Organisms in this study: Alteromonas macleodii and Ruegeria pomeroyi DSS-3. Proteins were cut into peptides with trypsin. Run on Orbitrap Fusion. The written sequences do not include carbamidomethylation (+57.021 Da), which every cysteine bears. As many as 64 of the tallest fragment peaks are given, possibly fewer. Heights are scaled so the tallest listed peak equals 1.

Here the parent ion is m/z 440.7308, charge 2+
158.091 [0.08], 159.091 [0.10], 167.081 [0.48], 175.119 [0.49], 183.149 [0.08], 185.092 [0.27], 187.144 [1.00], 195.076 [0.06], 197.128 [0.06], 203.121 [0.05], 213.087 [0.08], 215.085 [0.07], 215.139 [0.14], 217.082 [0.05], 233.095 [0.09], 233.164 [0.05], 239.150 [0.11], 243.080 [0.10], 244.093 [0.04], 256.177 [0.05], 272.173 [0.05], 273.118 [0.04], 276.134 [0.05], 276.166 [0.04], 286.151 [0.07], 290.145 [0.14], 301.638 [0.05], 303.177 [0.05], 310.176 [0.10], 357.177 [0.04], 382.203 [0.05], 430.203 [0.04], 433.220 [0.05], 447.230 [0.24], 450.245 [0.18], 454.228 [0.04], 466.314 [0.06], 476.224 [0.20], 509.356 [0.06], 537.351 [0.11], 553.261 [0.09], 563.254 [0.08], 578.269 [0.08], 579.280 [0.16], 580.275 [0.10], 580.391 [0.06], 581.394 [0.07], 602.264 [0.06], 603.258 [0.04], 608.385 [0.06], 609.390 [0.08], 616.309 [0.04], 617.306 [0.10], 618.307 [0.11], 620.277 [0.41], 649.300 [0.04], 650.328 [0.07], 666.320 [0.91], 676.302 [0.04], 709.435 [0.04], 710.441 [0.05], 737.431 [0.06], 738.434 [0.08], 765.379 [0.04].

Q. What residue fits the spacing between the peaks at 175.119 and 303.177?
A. The gap is 128.058, which matches glutamine (Q), residue mass 128.059.

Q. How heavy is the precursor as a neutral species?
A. Evaluating 2 × (m/z − 1.00728) gives 879.447 Da.

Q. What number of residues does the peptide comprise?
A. Peptide length = 7 residues.

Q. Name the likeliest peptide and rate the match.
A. TLSEFQR - 0.99

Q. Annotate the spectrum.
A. y(1)-NH3+ at 158.091 | y(1)+ at 175.119 | a(2)+ at 187.144 | b(2)-H2O+ at 197.128 | b(2)+ at 215.139 | int. SE at 217.082 | int. FQ at 276.134 | y(2)-NH3+ at 286.151 | y(4)++ at 290.145 | y(2)+ at 303.177 | y(3)-NH3+ at 433.220 | y(3)+ at 450.245 | y(5)+ at 666.320

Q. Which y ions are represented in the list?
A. y1, y2, y3, y4 and y5.

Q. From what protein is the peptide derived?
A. Cyclic nucleotide-binding protein (SPO1615, Q5LSZ9, Ruegeria pomeroyi), residues 188 to 194.

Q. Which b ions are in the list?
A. b2.

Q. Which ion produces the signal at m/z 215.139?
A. m/z 215.139 represents b(2)+, namely the first 2 residues (TL), charge 1+.